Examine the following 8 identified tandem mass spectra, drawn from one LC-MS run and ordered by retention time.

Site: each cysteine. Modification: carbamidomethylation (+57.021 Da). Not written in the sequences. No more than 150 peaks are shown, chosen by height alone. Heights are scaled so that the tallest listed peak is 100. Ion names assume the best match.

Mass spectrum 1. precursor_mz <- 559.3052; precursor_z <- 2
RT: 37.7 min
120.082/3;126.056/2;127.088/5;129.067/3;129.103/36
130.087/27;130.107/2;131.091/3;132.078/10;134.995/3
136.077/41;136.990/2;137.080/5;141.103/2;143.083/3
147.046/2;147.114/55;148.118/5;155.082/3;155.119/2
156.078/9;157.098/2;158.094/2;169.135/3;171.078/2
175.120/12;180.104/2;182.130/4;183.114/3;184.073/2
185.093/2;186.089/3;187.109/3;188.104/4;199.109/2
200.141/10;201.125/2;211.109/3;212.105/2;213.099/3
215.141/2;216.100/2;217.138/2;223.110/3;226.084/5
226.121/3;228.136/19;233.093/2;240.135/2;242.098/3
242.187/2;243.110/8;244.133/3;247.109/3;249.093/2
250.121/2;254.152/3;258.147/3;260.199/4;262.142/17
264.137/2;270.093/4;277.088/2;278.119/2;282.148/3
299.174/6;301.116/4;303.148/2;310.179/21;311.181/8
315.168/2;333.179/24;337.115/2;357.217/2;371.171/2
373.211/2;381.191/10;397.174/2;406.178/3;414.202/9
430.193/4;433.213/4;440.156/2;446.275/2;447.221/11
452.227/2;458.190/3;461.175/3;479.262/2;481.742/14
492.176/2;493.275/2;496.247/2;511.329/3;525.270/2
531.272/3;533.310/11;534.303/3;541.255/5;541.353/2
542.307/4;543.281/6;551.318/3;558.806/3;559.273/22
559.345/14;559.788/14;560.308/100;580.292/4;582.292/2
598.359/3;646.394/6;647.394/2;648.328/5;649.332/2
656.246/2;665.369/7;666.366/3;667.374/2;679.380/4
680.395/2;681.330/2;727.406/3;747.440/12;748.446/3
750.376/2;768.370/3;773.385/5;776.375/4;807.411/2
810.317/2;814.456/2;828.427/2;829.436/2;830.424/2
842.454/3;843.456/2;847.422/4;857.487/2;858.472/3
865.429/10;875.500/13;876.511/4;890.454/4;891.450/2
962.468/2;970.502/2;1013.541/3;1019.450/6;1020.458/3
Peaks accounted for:
  175.120 y1
  446.275 y4
  533.310 y5
  646.394 y6
  747.440 y7
  875.500 y8
  243.110 b2
  371.171 b3
  773.385 b7
  158.094 y1-NH3
  857.487 y8-H2O
  858.472 y8-NH3
  493.275 y9-H2O 2+
  226.084 b2-NH3
  647.394 y6 M+1
  748.446 y7 M+1
  876.511 y8 M+1
Top hit: NQQTLSTVAR
Confidence: highly likely
PTMs: none
Matched intensity: 11%
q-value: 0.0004
Order not shown by the fragments: N1-Q2, V8-A9

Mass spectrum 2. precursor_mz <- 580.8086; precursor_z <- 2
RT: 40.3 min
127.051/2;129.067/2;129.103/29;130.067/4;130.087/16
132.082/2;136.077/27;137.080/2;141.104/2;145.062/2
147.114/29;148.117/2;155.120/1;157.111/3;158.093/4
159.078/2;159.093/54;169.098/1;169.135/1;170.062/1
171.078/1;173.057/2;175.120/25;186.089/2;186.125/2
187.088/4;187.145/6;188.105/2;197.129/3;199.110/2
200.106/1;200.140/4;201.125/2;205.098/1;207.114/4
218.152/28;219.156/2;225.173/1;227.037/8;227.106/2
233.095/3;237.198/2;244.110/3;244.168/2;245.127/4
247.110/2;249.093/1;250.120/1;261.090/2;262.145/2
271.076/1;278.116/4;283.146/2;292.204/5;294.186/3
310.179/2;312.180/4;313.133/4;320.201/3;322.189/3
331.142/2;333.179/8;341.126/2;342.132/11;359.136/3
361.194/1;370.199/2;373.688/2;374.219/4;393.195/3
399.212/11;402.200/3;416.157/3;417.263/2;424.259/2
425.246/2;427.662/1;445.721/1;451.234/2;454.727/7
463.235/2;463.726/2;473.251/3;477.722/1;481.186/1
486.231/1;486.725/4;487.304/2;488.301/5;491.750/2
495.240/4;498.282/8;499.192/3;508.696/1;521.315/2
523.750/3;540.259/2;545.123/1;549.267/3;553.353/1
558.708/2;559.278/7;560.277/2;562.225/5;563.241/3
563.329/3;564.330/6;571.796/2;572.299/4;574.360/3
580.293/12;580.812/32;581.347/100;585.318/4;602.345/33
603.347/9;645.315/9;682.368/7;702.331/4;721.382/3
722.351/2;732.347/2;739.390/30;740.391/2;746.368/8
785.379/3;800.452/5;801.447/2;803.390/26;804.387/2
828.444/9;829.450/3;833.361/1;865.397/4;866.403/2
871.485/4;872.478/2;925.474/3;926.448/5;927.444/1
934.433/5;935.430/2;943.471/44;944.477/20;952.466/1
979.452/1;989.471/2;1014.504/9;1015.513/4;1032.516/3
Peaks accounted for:
  147.114 y1
  218.152 y2
  333.179 y3
  559.278 y5
  417.263 b3
  488.301 b4
  602.345 b5
  828.444 b7
  943.471 b8
  1014.504 b9
  129.103 y1-H2O
  130.087 y1-NH3
  200.140 y2-H2O
  201.125 y2-NH3
  585.318 b5-NH3
  682.368 b6-NH3
  926.448 b8-NH3
  463.235 b8-H2O 2+
  463.726 b8-NH3 2+
  800.452 a7
  572.299 p-NH3 2+
  580.812 p 2+
  342.132 int(PED)
  148.117 y1 M+1
  219.156 y2 M+1
  560.277 y5 M+1
  603.347 b5 M+1
  829.450 b7 M+1
  927.444 b8-NH3 M+1
  944.477 b8 M+1
  1015.513 b9 M+1
Top hit: RIFANPEDAK
Confidence: almost certain
PTMs: none
Matched intensity: 37%
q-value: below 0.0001
Order not shown by the fragments: R1-F3, P6-E7

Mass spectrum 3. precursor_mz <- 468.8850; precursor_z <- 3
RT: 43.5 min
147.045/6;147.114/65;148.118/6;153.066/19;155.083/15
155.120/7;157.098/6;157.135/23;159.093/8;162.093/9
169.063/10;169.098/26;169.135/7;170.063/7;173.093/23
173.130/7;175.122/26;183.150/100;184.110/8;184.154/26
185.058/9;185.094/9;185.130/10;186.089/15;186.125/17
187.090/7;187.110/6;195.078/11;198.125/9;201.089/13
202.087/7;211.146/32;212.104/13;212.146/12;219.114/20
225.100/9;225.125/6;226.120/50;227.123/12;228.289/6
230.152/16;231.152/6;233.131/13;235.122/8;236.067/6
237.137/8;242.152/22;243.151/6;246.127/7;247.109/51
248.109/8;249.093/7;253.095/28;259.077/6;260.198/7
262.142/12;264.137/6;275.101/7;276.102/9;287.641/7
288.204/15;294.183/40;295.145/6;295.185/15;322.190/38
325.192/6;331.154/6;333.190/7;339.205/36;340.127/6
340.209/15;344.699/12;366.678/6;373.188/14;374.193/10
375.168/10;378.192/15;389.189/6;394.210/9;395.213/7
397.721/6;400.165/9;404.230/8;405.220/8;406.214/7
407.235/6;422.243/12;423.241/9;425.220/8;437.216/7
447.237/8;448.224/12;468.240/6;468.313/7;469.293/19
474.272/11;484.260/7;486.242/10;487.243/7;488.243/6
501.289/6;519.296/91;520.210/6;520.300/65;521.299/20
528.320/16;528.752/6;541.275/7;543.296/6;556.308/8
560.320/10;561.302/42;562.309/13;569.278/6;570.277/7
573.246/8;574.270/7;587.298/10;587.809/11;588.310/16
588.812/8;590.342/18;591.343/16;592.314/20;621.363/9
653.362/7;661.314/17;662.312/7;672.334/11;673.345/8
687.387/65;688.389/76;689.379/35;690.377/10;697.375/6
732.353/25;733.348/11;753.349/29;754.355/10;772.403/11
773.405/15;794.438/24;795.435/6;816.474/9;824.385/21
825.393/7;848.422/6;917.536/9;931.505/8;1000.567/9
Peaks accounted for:
  175.122 y1
  322.190 y2
  437.216 y3
  219.114 y3 2+
  574.270 y4
  287.641 y4 2+
  661.314 y5
  331.154 y5 2+
  732.353 y6
  366.678 y6 2+
  275.101 b2
  528.752 y9-NH3 2+
  247.109 a2
  662.312 y5 M+1
Top hit: (-17.03)-QYGQNVASHDFR
Confidence: highly likely
PTMs: cyclisation to pyroglutamate on the N-terminus
Matched intensity: 10%
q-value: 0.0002
Order not shown by the fragments: Q1-Y2, G3-V6

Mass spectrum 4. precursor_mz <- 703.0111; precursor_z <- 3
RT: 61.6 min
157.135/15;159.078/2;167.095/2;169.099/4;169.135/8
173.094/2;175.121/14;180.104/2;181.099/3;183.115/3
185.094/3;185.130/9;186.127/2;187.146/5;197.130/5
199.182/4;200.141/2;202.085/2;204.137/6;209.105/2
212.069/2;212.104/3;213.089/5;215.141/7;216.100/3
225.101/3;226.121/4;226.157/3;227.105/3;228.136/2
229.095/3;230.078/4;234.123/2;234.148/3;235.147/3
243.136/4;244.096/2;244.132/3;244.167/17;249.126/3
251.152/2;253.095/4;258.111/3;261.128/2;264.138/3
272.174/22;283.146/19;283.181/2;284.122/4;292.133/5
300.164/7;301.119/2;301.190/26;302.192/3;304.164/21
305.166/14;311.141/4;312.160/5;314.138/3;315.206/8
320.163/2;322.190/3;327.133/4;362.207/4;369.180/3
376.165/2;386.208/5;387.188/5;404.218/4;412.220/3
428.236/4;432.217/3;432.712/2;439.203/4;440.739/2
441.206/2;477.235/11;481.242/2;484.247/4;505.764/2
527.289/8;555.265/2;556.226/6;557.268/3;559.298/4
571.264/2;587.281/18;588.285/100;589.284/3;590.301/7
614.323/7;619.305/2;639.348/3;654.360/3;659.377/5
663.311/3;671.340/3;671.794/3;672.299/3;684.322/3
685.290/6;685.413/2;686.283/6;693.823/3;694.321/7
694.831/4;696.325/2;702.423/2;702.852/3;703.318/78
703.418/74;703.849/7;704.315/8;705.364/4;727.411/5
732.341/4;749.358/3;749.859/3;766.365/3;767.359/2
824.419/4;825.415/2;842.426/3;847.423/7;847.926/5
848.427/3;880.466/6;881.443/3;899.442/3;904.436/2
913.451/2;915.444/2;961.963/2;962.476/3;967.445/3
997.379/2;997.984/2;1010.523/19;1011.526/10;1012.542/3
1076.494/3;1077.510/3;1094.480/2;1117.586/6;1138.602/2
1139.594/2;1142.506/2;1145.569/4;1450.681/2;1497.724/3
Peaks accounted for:
  244.167 y2
  315.206 y3
  527.289 y5
  614.323 y6
  727.411 y7
  842.426 y8
  1010.523 y10
  505.764 y10 2+
  1138.602 y11
  1497.724 y14
  749.358 y14 2+
  847.423 y16 2+
  904.436 y17 2+
  961.963 y18 2+
  185.130 b2
  300.164 b3
  226.157 y2-H2O
  412.220 y4-H2O
  824.419 y8-H2O
  157.135 a2
  749.859 y14 2+ M+1
  825.415 y8-H2O M+1
  847.926 y16 2+ M+1
  848.427 y16 2+ M+2
  1011.526 y10 M+1
Top hit: LADNPVDEDKPADISPDAPK
Confidence: highly likely
PTMs: none
Matched intensity: 16%
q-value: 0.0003
Order not shown by the fragments: L1-A2, P5-V6, D7-D9, P11-A12, P16-D17, P19-K20

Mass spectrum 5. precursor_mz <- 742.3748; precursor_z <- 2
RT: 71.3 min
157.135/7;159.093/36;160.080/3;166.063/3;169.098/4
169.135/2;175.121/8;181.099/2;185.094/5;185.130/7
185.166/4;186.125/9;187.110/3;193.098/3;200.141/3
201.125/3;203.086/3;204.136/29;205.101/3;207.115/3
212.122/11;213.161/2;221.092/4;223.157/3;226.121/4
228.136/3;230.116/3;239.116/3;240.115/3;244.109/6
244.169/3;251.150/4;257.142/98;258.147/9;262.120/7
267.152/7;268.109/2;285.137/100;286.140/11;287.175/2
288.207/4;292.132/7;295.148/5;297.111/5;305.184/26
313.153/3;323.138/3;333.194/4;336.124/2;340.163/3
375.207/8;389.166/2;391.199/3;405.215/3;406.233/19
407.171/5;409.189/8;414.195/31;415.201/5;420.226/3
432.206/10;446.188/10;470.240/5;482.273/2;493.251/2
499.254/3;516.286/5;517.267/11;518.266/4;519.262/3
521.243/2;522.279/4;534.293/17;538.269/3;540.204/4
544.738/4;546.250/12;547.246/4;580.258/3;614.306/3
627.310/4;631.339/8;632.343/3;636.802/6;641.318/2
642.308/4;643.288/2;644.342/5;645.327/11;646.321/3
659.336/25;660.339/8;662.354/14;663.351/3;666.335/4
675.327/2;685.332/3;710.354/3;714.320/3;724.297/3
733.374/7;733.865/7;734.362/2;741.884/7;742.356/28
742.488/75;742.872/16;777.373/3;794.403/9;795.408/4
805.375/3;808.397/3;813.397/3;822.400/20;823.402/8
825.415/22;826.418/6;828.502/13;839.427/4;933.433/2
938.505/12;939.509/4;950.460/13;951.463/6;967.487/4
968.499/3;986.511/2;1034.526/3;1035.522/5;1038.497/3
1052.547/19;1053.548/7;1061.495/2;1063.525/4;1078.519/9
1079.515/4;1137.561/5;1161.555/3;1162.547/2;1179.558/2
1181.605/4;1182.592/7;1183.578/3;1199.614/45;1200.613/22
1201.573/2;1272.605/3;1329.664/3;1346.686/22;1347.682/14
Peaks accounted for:
  204.136 y2
  305.184 y3
  406.233 y4
  534.293 y5
  662.354 y6
  825.415 y7
  938.505 y8
  1052.547 y9
  1199.614 y10
  1346.686 y11
  285.137 b2
  432.206 b3
  546.250 b4
  659.336 b5
  822.400 b6
  950.460 b7
  1078.519 b8
  1179.558 b9
  186.125 y2-H2O
  187.110 y2-NH3
  287.175 y3-H2O
  516.286 y5-H2O
  517.267 y5-NH3
  644.342 y6-H2O
  645.327 y6-NH3
  808.397 y7-NH3
  1034.526 y9-H2O
  1035.522 y9-NH3
  1181.605 y10-H2O
  1182.592 y10-NH3
  1329.664 y11-NH3
  414.195 b3-H2O
  641.318 b5-H2O
  642.308 b5-NH3
  805.375 b6-NH3
  933.433 b7-NH3
  1061.495 b8-NH3
  1161.555 b9-H2O
  257.142 a2
  631.339 a5
  794.403 a6
  733.374 p-H2O 2+
  733.865 p-NH3 2+
  200.141 int(NL-CO)
  228.136 int(NL)
  230.116 int(QT)
  262.120 int(FN)
  267.152 int(FF-CO)
  292.132 int(YQ)
  295.148 int(FF)
  375.207 int(FNL)
  391.199 int(NLY)
  405.215 int(LYQ)
  409.189 int(FFN)
  519.262 int(NLYQ)
  521.243 int(YQQT)
  522.279 int(FFNL)
  538.269 int(FNLY)
  258.147 a2 M+1
  286.140 b2 M+1
  415.201 b3-H2O M+1
  518.266 y5-NH3 M+1
  632.343 a5 M+1
  660.339 b5 M+1
  734.362 p-NH3 2+ M+1
  795.408 a6 M+1
  823.402 b6 M+1
  826.418 y7 M+1
  939.509 y8 M+1
  951.463 b7 M+1
  1053.548 y9 M+1
  1079.515 b8 M+1
  1200.613 y10 M+1
  1347.682 y11 M+1
Top hit: HFFNLYQQTTGK
Confidence: almost certain
PTMs: none
Matched intensity: 66%
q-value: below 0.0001
Order not shown by the fragments: G11-K12

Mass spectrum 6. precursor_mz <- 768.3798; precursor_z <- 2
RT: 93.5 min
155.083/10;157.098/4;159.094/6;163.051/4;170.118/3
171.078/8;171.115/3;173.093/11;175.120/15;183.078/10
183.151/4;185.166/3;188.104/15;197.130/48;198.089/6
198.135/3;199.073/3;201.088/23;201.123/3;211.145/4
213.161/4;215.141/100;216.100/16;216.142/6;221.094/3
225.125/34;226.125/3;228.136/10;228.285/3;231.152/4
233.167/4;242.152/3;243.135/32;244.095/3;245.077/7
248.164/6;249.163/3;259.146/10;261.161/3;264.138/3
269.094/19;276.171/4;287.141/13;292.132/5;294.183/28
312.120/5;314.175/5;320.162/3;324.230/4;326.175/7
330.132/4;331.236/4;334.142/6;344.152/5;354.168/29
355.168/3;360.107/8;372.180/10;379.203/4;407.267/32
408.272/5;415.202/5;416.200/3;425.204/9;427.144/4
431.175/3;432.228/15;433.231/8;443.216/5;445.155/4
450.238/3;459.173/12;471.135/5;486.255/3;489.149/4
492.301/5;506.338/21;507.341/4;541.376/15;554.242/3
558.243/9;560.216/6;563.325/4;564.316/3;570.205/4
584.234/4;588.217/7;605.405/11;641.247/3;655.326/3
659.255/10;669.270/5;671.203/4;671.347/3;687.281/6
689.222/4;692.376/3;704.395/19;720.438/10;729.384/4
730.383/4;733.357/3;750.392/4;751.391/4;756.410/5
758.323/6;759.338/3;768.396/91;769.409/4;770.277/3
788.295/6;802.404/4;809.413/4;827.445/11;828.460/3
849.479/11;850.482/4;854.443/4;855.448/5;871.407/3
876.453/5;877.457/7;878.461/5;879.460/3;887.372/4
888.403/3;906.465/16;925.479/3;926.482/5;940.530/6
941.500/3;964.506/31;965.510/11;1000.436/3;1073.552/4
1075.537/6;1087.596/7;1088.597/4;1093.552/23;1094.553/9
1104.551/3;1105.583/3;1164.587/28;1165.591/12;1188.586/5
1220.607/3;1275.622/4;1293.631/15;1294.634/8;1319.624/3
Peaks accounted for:
  294.183 y2
  407.267 y3
  506.338 y4
  605.405 y5
  720.438 y6
  849.479 y7
  964.506 y8
  1093.552 y9
  1164.587 y10
  1293.631 y11
  243.135 b2
  372.180 b3
  443.216 b4
  687.281 b6
  276.171 y2-H2O
  1075.537 y9-H2O
  1275.622 y11-H2O
  225.125 b2-H2O
  354.168 b3-H2O
  425.204 b4-H2O
  669.270 b6-H2O
  215.141 a2
  173.093 int(EA-CO)
  183.078 int(EA-H2O)
  185.166 int(VL-CO)
  201.088 int(EA)
  213.161 int(VL)
  233.167 int(LF-CO)
  245.077 int(ED)
  261.161 int(LF)
  312.120 int(EAE-H2O)
  314.175 int(LEA)
  330.132 int(EAE)
  360.107 int(DED)
  459.173 int(DEDV)
  489.149 int(EDED)
  216.142 a2 M+1
  408.272 y3 M+1
  507.341 y4 M+1
  850.482 y7 M+1
  965.510 y8 M+1
  1094.553 y9 M+1
  1165.591 y10 M+1
  1294.634 y11 M+1
Top hit: ELEAEDEDVVLFK
Confidence: almost certain
PTMs: none
Matched intensity: 47%
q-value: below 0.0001
Order not shown by the fragments: E1-L2, F12-K13

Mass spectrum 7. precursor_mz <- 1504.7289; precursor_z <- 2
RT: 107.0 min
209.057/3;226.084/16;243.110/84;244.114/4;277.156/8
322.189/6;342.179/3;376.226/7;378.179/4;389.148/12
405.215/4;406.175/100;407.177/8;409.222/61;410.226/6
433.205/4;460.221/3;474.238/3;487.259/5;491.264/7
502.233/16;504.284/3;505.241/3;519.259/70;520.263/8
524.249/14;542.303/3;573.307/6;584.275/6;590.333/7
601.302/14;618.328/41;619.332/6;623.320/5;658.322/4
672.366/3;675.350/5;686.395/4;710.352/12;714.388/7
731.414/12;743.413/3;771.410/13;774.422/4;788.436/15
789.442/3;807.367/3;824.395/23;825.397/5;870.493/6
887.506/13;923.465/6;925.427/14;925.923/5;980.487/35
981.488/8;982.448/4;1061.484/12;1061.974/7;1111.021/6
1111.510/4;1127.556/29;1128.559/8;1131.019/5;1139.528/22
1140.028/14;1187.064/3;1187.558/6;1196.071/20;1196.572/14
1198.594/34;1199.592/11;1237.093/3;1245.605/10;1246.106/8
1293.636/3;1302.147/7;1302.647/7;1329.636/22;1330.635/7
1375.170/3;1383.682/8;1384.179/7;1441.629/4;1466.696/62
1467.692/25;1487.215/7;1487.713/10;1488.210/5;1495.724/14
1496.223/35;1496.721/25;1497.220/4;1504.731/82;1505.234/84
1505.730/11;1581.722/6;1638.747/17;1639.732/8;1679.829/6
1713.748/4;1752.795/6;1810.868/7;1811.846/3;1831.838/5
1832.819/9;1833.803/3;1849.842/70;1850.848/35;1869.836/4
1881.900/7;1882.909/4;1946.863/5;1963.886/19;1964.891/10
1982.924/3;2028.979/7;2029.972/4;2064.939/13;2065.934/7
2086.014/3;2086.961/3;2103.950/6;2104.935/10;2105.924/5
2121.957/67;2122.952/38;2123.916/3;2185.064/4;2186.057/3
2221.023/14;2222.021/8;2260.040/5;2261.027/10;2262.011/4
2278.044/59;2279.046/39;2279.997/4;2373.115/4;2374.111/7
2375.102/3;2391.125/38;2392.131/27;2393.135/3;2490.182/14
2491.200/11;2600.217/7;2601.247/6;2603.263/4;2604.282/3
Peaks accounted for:
  322.189 y2
  409.222 y3
  524.249 y4
  623.320 y5
  710.352 y6
  824.395 y7
  923.465 y8
  980.487 y9
  1127.556 y10
  1198.594 y11
  1329.636 y12
  1466.696 y13
  1581.722 y14
  1638.747 y15
  1752.795 y16
  1849.842 y17
  925.427 y17 2+
  1963.886 y18
  982.448 y18 2+
  2064.939 y19
  2121.957 y20
  1061.484 y20 2+
  2221.023 y21
  1111.021 y21 2+
  2278.044 y22
  1139.528 y22 2+
  2391.125 y23
  1196.071 y23 2+
  2490.182 y24
  1245.605 y24 2+
  1302.147 y25 2+
  1383.682 y26 2+
  243.110 b2
  406.175 b3
  519.259 b4
  618.328 b5
  731.414 b6
  788.436 b7
  887.506 b8
  1679.829 b16
  1810.868 b17
  1881.900 b18
  2028.979 b19
  2086.014 b20
  2185.064 b21
  807.367 y7-NH3
  1831.838 y17-H2O
  1832.819 y17-NH3
  1946.863 y18-NH3
  2103.950 y20-H2O
  2104.935 y20-NH3
  2260.040 y22-H2O
  2261.027 y22-NH3
  1131.019 y22-NH3 2+
  2373.115 y23-H2O
  2374.111 y23-NH3
  1187.064 y23-H2O 2+
  1187.558 y23-NH3 2+
  1237.093 y24-NH3 2+
  1293.636 y25-NH3 2+
  1375.170 y26-NH3 2+
  226.084 b2-NH3
  389.148 b3-NH3
  502.233 b4-NH3
  601.302 b5-NH3
  714.388 b6-NH3
  771.410 b7-NH3
  378.179 a3
  491.264 a4
  590.333 a5
  1495.724 p-H2O 2+
  1496.223 p-NH3 2+
  1504.731 p 2+
  277.156 int(YL)
  376.226 int(YLV)
  405.215 int(QYL)
  407.177 int(MAFG)
  504.284 int(QYLV)
  244.114 b2 M+1
  410.226 y3 M+1
  520.263 b4 M+1
  619.332 b5 M+1
  789.442 b7 M+1
  825.397 y7 M+1
  925.923 y17 2+ M+1
  981.488 y9 M+1
  1128.559 y10 M+1
  1140.028 y22 2+ M+1
  1196.572 y23 2+ M+1
  1199.592 y11 M+1
  1246.106 y24 2+ M+1
  1302.647 y25 2+ M+1
  1330.635 y12 M+1
  1384.179 y26 2+ M+1
  1467.692 y13 M+1
  1496.721 p-NH3 2+ M+1
  1497.220 p-NH3 2+ M+2
  1505.234 p 2+ M+1
  1505.730 p 2+ M+2
  1850.848 y17 M+1
  1882.909 b18 M+1
  1964.891 y18 M+1
  2029.972 b19 M+1
  2065.934 y19 M+1
  2105.924 y20-NH3 M+1
  2122.952 y20 M+1
  2186.057 b21 M+1
  2222.021 y21 M+1
  2279.046 y22 M+1
  2375.102 y23-NH3 M+1
  2392.131 y23 M+1
  2393.135 y23 M+2
  2491.200 y24 M+1
Top hit: NQYLVLGVGTNPNGDHMAFGVNSVDSFR
Confidence: almost certain
PTMs: none
Matched intensity: 92%
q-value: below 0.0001
Order not shown by the fragments: N1-Q2, F27-R28

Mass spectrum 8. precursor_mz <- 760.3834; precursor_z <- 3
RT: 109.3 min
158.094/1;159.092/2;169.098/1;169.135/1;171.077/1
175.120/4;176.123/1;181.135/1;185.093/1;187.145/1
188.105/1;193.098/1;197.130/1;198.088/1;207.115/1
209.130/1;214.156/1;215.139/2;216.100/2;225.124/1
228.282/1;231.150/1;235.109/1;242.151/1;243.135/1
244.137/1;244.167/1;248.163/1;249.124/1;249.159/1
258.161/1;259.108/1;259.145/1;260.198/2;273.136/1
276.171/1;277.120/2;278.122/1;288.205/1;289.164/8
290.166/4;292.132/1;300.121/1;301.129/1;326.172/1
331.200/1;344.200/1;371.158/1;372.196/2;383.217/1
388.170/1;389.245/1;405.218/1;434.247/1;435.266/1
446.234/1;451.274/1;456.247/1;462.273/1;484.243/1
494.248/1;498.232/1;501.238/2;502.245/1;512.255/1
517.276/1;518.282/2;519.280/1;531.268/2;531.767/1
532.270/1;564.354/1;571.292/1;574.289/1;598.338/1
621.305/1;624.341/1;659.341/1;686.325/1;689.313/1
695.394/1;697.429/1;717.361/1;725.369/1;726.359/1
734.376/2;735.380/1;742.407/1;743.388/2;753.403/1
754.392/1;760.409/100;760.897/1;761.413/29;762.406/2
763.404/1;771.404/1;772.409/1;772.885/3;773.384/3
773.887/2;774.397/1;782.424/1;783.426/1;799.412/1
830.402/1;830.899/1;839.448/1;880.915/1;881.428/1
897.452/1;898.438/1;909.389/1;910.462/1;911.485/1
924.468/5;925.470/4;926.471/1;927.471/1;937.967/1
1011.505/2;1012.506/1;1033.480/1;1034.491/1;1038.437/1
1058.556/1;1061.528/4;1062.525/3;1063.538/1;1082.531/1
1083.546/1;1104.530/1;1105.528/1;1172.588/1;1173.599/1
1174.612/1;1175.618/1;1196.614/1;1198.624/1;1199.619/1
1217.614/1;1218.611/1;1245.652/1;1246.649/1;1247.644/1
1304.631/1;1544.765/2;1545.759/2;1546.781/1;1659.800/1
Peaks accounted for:
  175.120 y1
  288.205 y2
  451.274 y3
  564.354 y4
  695.394 y5
  782.424 y6
  897.452 y7
  1011.505 y8
  1082.531 y9
  242.151 b2
  771.404 b6
  158.094 y1-NH3
  434.247 y3-NH3
  225.124 b2-NH3
  512.255 b4-NH3
  624.341 b5-H2O
  753.403 b6-H2O
  754.392 b6-NH3
  214.156 a2
  159.092 imm(W)
  176.123 y1 M+1
  772.409 b6 M+1
  783.426 y6 M+1
  1012.506 y8 M+1
Top hit: QIWTLEPASGNANDSMIYLR
Confidence: almost certain
PTMs: none
Matched intensity: 8%
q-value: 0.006
Order not shown by the fragments: Q1-I2, W3-E6, P7-N11
Probable second peptide in the scan: KFELTDPSDALHYYYFLR/3 at m/z 760.04, with b2 276.171, b3 405.218, y4 598.338, b6 734.376, y6 924.468, y7 1061.528, b10 1104.530, y8 1174.612, b11 1217.614, y9 1245.652, y12 1544.765, y13 1659.800

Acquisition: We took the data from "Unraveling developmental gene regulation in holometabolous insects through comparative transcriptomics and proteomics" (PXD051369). Organism(s): Bombyx mori. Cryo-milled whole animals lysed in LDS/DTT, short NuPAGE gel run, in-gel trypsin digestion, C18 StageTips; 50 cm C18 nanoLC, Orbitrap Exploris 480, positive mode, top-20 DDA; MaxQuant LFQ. Recorded for this sample: material: whole animal; time: egg, freshly laid (white); stage: egg. Peptides were generated by digestion with trypsin. Setup: Orbitrap Exploris 480, HCD.